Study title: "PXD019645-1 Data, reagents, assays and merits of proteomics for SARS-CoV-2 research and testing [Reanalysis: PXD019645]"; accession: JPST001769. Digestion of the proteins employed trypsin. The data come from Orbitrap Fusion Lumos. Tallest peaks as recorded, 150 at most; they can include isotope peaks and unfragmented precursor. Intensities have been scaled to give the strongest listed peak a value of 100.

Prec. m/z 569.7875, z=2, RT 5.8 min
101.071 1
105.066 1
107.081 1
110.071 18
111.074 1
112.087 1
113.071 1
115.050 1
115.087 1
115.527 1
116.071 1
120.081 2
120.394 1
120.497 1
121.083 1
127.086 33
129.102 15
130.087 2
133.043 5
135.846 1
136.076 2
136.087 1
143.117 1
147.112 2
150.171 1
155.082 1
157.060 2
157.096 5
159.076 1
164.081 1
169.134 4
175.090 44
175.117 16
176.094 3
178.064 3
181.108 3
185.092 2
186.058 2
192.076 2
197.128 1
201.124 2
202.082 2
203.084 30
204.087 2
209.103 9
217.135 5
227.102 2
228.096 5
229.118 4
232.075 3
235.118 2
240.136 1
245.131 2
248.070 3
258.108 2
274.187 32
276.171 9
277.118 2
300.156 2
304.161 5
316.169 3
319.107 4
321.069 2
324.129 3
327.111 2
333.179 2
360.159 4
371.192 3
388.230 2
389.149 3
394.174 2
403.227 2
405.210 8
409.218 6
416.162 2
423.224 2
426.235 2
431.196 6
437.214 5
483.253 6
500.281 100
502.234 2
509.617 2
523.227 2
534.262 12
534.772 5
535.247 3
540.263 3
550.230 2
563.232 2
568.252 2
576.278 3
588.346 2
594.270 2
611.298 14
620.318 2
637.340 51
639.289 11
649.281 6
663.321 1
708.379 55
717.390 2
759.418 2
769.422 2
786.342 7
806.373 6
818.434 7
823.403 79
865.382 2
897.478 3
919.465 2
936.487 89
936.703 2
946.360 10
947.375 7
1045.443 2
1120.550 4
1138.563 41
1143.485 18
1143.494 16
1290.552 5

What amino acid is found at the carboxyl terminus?
It is arginine (R).

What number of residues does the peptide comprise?
The peptide is 10 residues long.

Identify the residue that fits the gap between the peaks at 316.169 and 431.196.
The difference is 115.027, which corresponds to aspartate (D), residue mass 115.027.

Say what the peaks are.
imm. H = 110.07, imm. H+i = 111.07, imm. R-17 = 112.09, a2 = 175.09, y1 = 175.12, a2+i = 176.09, int(AH-28) = 181.11, int(LD-28) = 201.12, b2 = 203.08, b2+i = 204.09, int(AH) = 209.10, int(ML-28) = 217.14, int(PE) = 227.10, int(LD) = 229.12, int(HP) = 235.12, int(ML) = 245.13, y2 = 274.19, int(LDA) = 300.16, b3 = 316.17, int(DAH) = 324.13, int(MLD) = 360.16, y3 = 403.23, b4 = 431.20, int(LDAH) = 437.21, y4-17 = 483.25, y4 = 500.28, b5 = 502.23, y9^2 = 534.26, a6 = 611.30, y5-17 = 620.32, y5 = 637.34, b6 = 639.29, y6 = 708.38, y7-17 = 806.37, y7 = 823.40, b8 = 865.38, y8-17 = 919.47, y8 = 936.49, p = 1138.56

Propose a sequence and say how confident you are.
AMLDAHPEVR (0.99)

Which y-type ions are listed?
y1, y2, y3, y4, y5, y6, y7, y8 and y9.

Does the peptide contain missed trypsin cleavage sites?
Zero.